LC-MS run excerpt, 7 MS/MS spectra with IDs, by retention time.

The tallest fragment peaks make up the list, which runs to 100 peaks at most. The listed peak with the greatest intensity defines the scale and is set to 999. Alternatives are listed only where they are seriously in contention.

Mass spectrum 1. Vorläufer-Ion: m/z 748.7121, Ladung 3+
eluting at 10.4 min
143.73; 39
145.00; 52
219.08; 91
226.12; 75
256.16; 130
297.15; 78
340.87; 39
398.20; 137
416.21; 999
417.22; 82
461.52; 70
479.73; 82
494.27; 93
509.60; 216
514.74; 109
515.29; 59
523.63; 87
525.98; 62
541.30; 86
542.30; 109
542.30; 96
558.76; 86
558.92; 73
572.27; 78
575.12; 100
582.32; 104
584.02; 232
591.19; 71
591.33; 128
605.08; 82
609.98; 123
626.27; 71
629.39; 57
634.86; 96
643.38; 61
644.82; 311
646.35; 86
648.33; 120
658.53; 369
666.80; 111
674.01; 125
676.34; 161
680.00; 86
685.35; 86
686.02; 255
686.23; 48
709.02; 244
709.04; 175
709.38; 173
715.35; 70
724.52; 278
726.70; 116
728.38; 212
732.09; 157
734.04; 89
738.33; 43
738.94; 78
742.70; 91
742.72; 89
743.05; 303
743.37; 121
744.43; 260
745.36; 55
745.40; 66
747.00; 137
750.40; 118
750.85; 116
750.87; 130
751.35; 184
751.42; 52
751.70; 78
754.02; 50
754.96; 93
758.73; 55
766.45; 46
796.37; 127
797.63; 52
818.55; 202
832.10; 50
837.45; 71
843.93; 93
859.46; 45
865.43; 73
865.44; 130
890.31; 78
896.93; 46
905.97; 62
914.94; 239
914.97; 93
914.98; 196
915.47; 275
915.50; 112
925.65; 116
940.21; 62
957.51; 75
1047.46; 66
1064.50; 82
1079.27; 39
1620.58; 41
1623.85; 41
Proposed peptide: [Acetyl]-MESRGKSASSPKPDTKVPQAT
Chance of being right: 0.90
Explained intensity: 29%; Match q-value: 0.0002; Organism: Mus musculus; Neutral mass: 2243.114 Da
Fragment annotation: PQA internal 297.15, y4-H2O 398.20, y4 416.21, b9-H2O++ 479.73, y5 515.29, PDTKV internal 541.30, b11-NH3++ 572.27, y11-H2O++ 582.32, y11++ 591.33, y12++ 634.86, y6 643.38, b12++ 644.82, prec-H2O+++ 742.70, prec-NH3+++ 743.05, y7 744.43, b14++ 750.85, b14++ M+1 751.35, y8 859.46, b16++ 865.43, b17-H2O++ 905.97, b17++ 914.97, y16-H2O 1623.85

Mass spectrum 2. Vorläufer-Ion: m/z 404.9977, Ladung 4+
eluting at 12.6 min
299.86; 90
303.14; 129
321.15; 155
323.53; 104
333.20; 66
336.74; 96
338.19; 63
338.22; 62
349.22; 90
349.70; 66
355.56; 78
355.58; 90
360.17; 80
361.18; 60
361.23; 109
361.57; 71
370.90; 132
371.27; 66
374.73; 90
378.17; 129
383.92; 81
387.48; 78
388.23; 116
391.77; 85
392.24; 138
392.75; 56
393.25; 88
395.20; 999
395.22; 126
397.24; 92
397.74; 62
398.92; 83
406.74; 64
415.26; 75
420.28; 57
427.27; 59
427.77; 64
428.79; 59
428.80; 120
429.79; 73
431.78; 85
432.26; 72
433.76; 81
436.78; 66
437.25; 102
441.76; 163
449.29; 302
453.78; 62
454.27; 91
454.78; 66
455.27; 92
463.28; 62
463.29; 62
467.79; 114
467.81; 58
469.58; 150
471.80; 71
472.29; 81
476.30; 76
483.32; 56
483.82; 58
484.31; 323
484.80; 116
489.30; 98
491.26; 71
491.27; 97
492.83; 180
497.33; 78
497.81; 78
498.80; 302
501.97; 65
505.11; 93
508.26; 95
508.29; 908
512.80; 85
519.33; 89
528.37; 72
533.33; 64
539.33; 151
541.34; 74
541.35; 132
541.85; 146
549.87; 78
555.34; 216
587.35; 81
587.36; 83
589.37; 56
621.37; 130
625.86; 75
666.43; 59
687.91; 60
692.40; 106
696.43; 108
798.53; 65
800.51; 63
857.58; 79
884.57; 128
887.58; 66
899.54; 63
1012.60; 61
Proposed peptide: PQSKSRKIAILGYR
Chance of being right: 0.99
Explained intensity: 32%; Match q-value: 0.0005; Organism: Mus musculus; Neutral mass: 1615.962 Da
Fragment annotation: y2-NH3 321.15, y6-NH3++ 338.19, y3-NH3 378.17, y3 395.20, b7-H2O++ 397.74, b7++ 406.74, b12+++ 427.27, b8-H2O++ 454.27, b8++ 463.29, y4-NH3 491.26, b9++ 498.80, y4 508.29, b10++ 555.34, y5 621.37, y12-NH3++ 687.91, y6 692.40, y12++ 696.43

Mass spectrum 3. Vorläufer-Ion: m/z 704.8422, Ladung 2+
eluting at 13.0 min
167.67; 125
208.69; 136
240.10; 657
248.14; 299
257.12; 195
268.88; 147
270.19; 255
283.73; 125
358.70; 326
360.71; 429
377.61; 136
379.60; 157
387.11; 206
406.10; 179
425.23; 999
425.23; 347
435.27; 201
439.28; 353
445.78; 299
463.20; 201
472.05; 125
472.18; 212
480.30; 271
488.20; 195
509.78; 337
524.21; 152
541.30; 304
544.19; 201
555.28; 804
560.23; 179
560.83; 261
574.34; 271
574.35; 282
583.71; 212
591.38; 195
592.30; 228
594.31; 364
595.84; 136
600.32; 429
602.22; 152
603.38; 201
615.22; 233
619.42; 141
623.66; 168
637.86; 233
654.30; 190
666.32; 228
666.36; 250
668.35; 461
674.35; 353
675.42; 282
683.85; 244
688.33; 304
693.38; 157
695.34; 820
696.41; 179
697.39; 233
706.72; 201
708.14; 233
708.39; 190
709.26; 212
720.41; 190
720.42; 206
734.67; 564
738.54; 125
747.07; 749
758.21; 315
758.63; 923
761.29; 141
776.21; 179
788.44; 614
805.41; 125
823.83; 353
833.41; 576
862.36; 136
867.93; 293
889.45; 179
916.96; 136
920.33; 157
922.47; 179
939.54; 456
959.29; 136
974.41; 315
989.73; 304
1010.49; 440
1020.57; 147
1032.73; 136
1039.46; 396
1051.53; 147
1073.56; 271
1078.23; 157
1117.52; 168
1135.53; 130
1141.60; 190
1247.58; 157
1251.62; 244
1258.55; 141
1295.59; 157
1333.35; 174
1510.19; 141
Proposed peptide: GAQTSDEERFLR
Chance of being right: 0.90
Explained intensity: 11%; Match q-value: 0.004; Organism: Mus musculus; Neutral mass: 1407.670 Da
Fragment annotation: b3-NH3 240.10, b3 257.12, y2-H2O 270.19, y6++ 425.23, y3 435.27, b6 560.23, y4-NH3 574.35, y4 591.38, y5 720.41, b9 974.41, y8 1051.53, y9-NH3 1135.53

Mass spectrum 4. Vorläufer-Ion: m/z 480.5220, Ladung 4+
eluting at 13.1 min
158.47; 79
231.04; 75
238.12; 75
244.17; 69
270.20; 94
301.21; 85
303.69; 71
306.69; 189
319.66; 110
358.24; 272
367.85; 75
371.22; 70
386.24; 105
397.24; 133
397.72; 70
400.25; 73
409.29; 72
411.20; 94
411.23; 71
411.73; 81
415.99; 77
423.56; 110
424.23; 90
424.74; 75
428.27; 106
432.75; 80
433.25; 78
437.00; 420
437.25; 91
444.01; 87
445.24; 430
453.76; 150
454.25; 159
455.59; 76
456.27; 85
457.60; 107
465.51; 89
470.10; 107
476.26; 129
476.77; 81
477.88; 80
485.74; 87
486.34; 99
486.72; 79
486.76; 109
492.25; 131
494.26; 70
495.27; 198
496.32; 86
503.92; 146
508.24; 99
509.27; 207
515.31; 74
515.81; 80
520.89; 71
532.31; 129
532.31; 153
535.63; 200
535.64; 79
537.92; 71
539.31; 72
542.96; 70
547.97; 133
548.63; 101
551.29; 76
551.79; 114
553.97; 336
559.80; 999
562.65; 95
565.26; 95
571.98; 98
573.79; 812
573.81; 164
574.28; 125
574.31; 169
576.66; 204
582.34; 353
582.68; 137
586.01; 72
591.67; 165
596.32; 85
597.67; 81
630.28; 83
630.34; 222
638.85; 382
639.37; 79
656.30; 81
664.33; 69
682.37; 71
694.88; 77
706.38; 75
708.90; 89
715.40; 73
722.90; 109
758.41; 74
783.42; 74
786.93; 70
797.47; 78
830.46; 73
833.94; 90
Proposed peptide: RIWRYNQELKSKGIQ
Chance of being right: 0.99
Explained intensity: 24%; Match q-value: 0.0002; Organism: Mus musculus; Neutral mass: 1918.059 Da
Fragment annotation: b2 270.20, b4++ 306.69, SKGI internal 386.24, b6++ 445.24, b3 456.27, prec-NH3++++ 476.26, b7++ 509.27, y9++ 515.81, y5 532.31, b13+++ 553.97, b8++ 573.79, b14+++ 591.67, b9++ 630.34, b5-NH3 758.41, b13++ 830.46

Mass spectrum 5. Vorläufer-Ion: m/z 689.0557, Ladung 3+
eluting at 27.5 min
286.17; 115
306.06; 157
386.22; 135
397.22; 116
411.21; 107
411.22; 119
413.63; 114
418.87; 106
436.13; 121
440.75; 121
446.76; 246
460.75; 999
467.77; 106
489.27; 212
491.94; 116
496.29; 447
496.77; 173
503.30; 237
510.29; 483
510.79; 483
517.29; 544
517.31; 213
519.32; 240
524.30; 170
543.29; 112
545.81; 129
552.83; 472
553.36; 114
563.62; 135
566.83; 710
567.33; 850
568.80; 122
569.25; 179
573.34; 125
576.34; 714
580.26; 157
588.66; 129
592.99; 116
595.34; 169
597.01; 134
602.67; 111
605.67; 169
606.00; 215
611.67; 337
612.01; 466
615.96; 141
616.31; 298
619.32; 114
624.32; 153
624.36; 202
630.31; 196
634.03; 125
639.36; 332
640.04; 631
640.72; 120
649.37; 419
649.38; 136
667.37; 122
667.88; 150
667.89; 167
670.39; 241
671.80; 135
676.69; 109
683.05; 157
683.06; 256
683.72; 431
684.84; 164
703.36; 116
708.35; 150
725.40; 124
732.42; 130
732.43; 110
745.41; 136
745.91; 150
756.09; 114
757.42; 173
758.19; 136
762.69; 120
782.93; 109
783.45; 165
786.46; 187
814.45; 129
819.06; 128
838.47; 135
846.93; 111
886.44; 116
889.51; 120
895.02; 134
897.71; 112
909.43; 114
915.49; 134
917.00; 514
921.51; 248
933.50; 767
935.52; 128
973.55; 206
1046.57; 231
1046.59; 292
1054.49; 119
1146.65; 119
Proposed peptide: MREYKLVVLGSGGVGKSALT
Chance of being right: 0.99
Explained intensity: 38%; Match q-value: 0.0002; Neutral mass: 2064.145 Da
Fragment annotation: y3-H2O 286.17, y9-H2O++ 386.22, b6++ 411.22, b7++ 460.75, b8++ 510.29, b8++ M+1 510.79, y5 519.32, b9++ 566.83, b9++ M+1 567.33, y13++ 573.34, y6 576.34, b4 580.26, b10++ 595.34, b12++ 667.37, y15-H2O++ 670.39, prec-H2O+++ 683.05, b5 708.35, y8 732.42, b14++ 745.41, b14++ M+1 745.91, y18++ 889.51, y11-H2O 915.49, b18++ 917.00, y11 933.50, b19++ 973.55, y12 1046.59

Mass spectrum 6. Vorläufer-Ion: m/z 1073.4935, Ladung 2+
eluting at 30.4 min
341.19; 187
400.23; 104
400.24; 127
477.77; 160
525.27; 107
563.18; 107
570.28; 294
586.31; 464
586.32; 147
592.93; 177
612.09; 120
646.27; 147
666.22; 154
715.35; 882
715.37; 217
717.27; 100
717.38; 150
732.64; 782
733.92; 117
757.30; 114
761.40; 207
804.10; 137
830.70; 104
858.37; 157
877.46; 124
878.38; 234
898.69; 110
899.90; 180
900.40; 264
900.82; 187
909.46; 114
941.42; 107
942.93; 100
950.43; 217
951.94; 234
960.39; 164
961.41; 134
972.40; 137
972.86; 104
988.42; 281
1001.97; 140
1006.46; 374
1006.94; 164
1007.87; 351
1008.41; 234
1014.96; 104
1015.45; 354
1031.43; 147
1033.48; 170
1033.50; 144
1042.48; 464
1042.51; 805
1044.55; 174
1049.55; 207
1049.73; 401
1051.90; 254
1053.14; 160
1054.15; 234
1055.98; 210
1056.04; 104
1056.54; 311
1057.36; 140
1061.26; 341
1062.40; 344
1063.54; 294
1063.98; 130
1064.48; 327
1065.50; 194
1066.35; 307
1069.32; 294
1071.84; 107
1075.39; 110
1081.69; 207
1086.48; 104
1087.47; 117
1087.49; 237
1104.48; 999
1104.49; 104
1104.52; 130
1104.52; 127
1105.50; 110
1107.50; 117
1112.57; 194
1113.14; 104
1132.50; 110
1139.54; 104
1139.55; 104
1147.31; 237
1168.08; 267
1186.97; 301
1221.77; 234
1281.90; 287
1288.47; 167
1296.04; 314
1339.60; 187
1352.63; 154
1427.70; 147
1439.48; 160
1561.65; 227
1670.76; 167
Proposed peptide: RTAAWEPTEPPDGDFQTEV
Chance of being right: 0.99
Explained intensity: 26%; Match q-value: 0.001; Organism: Mus musculus; Neutral mass: 2144.972 Da
Fragment annotation: b4 400.23, b10++ 570.28, b5 586.31, b6 715.35, b16++ 899.90, b16++ M+1 900.40, b17-H2O++ 941.42, b17++ 950.43, b18-NH3++ 1006.46, b18++ 1014.96, b9 1042.51, prec-H2O++ 1064.48, y10-H2O 1086.48, y10-NH3 1087.47, y10 1104.48, b10 1139.54, b15 1670.76

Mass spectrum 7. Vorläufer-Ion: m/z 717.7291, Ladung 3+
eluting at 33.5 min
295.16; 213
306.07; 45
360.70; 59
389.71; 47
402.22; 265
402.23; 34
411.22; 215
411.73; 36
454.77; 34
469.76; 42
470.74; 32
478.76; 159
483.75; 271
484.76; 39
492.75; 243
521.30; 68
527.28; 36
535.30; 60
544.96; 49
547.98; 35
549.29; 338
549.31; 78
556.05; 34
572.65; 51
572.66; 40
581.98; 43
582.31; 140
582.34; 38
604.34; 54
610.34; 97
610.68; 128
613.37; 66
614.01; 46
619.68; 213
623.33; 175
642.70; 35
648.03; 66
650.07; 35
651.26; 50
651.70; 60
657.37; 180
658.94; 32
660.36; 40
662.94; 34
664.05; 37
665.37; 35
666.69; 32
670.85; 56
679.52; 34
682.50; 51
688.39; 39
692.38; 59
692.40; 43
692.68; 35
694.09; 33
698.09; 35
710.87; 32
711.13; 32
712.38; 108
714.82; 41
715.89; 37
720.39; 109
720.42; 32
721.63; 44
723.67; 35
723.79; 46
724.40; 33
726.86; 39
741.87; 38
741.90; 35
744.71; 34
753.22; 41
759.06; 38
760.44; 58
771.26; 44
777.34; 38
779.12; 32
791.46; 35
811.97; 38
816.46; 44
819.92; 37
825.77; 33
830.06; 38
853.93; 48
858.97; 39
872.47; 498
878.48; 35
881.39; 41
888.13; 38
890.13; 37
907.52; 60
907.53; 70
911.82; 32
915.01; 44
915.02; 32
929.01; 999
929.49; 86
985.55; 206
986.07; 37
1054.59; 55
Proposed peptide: LRGGHAGATYIFGKSGGLILY
Chance of being right: 0.90
Explained intensity: 47%; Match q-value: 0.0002; Organism: Mus musculus; Neutral mass: 2150.165 Da
Fragment annotation: y2 295.16, b8++ 360.70, b9-H2O++ 402.22, b9++ 411.22, b10-H2O++ 483.75, b10++ 492.75, b5 521.30, b11++ 549.29, y12-NH3++ 657.37, b8 720.39, b18++ 872.47, y9 907.52, b19++ 929.01, b20++ 985.55, y10 1054.59

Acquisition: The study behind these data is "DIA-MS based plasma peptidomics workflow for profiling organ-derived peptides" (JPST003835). The origin of the sample is Mus musculus. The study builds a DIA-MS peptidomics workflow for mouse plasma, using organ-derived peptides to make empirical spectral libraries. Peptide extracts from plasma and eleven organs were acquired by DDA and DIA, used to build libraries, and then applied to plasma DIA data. Recorded for this sample: material: cerebellum; extract: endogenous peptide extract. Undigested sample; no protease applied. Instrument = timsTOF HT.